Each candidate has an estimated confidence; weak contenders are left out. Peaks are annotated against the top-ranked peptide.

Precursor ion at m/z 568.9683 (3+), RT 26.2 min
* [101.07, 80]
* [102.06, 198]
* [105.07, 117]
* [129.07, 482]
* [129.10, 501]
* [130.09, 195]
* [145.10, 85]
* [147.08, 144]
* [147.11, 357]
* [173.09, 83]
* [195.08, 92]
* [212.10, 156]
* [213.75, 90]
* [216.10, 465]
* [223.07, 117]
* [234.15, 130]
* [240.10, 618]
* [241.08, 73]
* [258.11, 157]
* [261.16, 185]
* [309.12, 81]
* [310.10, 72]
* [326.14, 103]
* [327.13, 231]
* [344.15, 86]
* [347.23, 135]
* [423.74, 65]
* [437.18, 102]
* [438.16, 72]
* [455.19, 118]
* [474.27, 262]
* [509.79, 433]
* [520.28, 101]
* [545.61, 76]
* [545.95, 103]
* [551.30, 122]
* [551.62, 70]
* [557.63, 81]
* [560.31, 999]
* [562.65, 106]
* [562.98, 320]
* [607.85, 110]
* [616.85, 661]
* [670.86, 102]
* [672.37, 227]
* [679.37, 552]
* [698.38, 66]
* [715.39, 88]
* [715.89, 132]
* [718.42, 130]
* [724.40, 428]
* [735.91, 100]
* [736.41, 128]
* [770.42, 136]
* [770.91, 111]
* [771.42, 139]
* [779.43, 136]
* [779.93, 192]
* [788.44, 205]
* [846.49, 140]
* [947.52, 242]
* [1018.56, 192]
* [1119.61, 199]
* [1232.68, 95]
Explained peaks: Q immonium at 101.07, a1 at 102.06, y1-18 at 129.10, y1-17 at 130.09, internal TA-28 at 145.10, y1 at 147.11, internal TA at 173.09, internal QS at 216.10, b2-18 at 240.10, b2-17 at 241.08, b2 at 258.11, y2 at 261.16, b3-18 at 327.13, internal QSQ at 344.15, y7^2 at 423.74, b4-18 at 455.19, y8^2 at 474.27, y9^2 at 509.79, y10-18^2 at 551.30, y10^2 at 560.31, y11-18^2 at 607.85, y11^2 at 616.85, y12-17^2 at 672.37, y13-18^2 at 715.39, y13-17^2 at 715.89, y6 at 718.42, y13^2 at 724.40, y14-18^2 at 779.43, y14-18^2 13C at 779.93, y14^2 at 788.44, y7 at 846.49, y8 at 947.52, y9 at 1018.56, y10 at 1119.61
Match: EQSQLTATQTRTVNK
Confidence in the match: secure
Chemical formula: C69H121N23O27 | Monoisotopic mass: 1703.8802 Da | Error: +1.7 ppm | Explained intensity: 67% | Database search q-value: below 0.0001 | From protein: Pre-mRNA-processing-splicing factor 8 (Prpf8, Q99PV0) | Protein positions: 2035-2049 | Species: Mus musculus

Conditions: Species of origin: Mus musculus. Conditions of this sample: strain: C57BL/10J; extract: SDS lysate, MED FASP LysC and trypsin digest. The protease here was trypsin. Spectra were recorded on Q Exactive HF using HCD fragmentation.